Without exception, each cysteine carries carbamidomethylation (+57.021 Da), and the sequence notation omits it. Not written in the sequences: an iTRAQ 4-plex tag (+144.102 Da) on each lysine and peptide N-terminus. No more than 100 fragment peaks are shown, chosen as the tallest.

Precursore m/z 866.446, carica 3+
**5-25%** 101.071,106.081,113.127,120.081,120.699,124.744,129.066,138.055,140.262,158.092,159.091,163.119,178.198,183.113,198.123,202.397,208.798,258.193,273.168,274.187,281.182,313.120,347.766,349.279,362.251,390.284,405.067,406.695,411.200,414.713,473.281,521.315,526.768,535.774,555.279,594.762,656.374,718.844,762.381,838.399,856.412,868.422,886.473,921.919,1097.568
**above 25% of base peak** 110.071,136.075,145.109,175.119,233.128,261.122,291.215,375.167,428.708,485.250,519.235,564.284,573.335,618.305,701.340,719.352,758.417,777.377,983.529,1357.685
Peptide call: QMDVTHLTGLPYNPQGQGIVER
ID confidence: 0.99
Modified residues: only the fixed ones
Molecular formula: C110[13C]3H181N32[15N]O35S
Calculated monoisotopic mass: 2596.3190 Da
Intensity explained: 67%
Bonds covered: 15 of 21
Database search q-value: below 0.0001
Stretches of unproven order: M2-D3, P11-Y12, G16-Q17, G18-E21
Annotation: 110.071 immonium H, 175.119 y1, 564.284 b9²⁺, 983.529 y9, 701.340 b5-H2O, 519.235 b3, 428.708 b6²⁺, 618.305 b4, 1357.685 y12, 719.352 b5, 145.109 tag ion, 136.075 immonium Y, 758.417 y7, 233.128 internal-PY-CO, 375.167 internal-PYN, 485.250 b7²⁺, 573.335 y5, 261.122 internal-PY, 856.412 b6, 886.473 y8, 1097.568 y10, 273.168 b1, 555.279 b9-H2O²⁺, 526.768 b8-H2O²⁺, 838.399 b6-H2O, 535.774 b8²⁺, 158.092 y1-NH3, 411.200 internal-PQGQ, 101.071 immonium Q

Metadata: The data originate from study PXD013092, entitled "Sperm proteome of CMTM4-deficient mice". The sample originates from Mus musculus. The sample: material: sperm; itraq mix: Cmtm4 knockout and wild type. Digestion protease: trypsin. MS used: Q Exactive.